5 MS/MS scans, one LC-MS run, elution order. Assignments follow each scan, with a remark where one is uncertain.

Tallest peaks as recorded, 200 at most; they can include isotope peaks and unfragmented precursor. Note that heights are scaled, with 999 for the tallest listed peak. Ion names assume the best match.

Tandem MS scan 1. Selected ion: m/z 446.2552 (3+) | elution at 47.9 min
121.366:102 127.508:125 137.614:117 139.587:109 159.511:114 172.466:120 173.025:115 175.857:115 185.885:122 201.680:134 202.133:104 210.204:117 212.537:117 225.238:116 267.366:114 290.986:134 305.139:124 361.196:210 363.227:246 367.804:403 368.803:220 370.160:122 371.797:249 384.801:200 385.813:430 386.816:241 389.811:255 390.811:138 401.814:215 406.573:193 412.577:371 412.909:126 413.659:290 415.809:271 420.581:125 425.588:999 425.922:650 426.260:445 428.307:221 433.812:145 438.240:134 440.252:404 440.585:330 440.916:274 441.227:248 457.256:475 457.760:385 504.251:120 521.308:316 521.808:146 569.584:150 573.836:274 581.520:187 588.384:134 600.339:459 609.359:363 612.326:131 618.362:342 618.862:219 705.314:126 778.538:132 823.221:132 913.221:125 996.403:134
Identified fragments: 588.384 (y5) | 363.227 (y6++ +H) | 457.256 (y8++ +GM) | 521.308 (y9++ +K) | 612.326 (b6) | 573.836 (b10++) | 609.359 (b11++ +A) | 600.339 (b11-H2O++) | 440.252 (p-H2O+++) | 440.585 (p-H2O+++ isotope) | 440.916 (p-H2O+++ 2nd isotope) | 457.760 (y8++ isotope) | 521.808 (y9++ isotope)
Possible sequences:
* [Gln->pyro-Glu]-QAIKGMHIRKAT 99%
Modifications: cyclisation to pyroglutamate on the N-terminus; Mass error: -0.6 ppm; Cleavages seen: 6 of 11; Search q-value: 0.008; Organism: Homo sapiens; Observed mass: 1335.744 Da

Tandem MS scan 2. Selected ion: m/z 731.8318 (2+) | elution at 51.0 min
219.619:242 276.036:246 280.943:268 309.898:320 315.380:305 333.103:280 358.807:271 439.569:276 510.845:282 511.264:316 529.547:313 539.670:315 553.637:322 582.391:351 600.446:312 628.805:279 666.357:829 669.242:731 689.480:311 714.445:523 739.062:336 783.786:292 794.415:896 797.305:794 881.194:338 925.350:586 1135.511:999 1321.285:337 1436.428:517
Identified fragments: 669.242 (y7) | 797.305 (y8 +Q) | 925.350 (y9 +Q) | 1135.511 (y11 +PL) | 666.357 (b6) | 794.415 (b7 +Q)
Possible sequences:
* AQQPLQQGGDYSGN 90%
Modifications: none; Mass error: +0.4 ppm; Cleavages seen: 4 of 13; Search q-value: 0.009; Organism: Homo sapiens; Observed mass: 1461.649 Da

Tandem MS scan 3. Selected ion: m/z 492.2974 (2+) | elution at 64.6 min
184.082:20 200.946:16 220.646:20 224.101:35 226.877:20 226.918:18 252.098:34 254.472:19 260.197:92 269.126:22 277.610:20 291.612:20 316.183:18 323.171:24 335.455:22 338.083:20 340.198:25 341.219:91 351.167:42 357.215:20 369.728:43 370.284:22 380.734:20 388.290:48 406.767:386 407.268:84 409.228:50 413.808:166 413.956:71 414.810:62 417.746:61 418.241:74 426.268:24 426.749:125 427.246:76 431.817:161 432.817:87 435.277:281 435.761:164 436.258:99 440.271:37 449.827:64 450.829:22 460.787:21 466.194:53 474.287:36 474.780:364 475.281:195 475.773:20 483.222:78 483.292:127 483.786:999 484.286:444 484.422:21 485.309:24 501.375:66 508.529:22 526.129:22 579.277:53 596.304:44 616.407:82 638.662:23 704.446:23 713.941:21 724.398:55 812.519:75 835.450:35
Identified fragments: 260.197 (y2 +KI) | 388.290 (y3 +K) | 501.375 (y4 +L) | 616.407 (y5 +D) | 812.519 (y7 +PV) | 406.767 (y7++) | 435.277 (y8++ +G) | 269.126 (b3 +NGP) | 483.222 (b5 +VD) | 596.304 (b6 +L) | 724.398 (b7 +K) | 426.749 (b8++ +K) | 370.284 (y3-H2O) | 426.268 (y8-H2O++) | 252.098 (b3-NH3) | 351.167 (b4-NH3) | 466.194 (b5-NH3) | 579.277 (b6-NH3) | 417.746 (b8-H2O++) | 418.241 (b8-NH3++) | 483.292 (p-H2O++) | 483.786 (p-NH3++) | 357.215 (DLK internal) | 485.309 (DLKK internal) | 407.268 (y7++ isotope) | 484.286 (p-NH3++ isotope)
Possible sequences:
* NGPVDLKKI 99%
Modifications: none; Mass error: -0.9 ppm; Cleavages seen: 8 of 8; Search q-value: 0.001; Organism: Homo sapiens; Observed mass: 982.580 Da

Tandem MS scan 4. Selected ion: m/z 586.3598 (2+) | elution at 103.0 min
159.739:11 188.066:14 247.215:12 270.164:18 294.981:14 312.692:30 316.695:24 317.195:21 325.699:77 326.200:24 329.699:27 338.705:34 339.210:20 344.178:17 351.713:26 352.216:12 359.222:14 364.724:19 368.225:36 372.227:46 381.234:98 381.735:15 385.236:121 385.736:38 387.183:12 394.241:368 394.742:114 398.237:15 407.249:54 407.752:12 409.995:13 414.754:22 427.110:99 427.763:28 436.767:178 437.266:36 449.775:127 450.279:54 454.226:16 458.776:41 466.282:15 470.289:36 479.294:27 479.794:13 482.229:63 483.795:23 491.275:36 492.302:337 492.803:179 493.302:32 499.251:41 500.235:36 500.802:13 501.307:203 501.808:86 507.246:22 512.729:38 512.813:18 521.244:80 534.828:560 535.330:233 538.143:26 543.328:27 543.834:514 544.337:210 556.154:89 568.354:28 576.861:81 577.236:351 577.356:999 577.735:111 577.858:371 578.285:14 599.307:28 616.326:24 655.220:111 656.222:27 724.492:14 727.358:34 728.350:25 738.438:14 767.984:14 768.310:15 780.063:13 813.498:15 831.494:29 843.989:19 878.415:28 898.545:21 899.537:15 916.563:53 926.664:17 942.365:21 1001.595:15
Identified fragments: none made
Possible sequences: none found
Observed mass: 1170.705 Da

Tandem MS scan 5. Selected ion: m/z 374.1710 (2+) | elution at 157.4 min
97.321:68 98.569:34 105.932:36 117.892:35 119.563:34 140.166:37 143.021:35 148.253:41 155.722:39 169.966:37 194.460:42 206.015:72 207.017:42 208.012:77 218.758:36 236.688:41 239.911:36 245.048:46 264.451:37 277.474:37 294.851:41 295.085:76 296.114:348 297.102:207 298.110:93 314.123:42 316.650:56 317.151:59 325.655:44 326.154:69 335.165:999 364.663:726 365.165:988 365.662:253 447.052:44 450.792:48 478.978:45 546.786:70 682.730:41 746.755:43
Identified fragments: none made
Possible sequences: no peptide assigned
Observed mass: 746.327 Da

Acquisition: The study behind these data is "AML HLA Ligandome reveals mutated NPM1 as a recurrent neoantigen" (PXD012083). The origin of the sample is Homo sapiens. Experimental condition: material: peripheral blood mononuclear cells; clinical group: acute myeloid leukemia; extract: HLA-bound peptides (immunoprecipitation). No digest: the peptides were measured without adding a protease. Ion dissociation was performed by CID.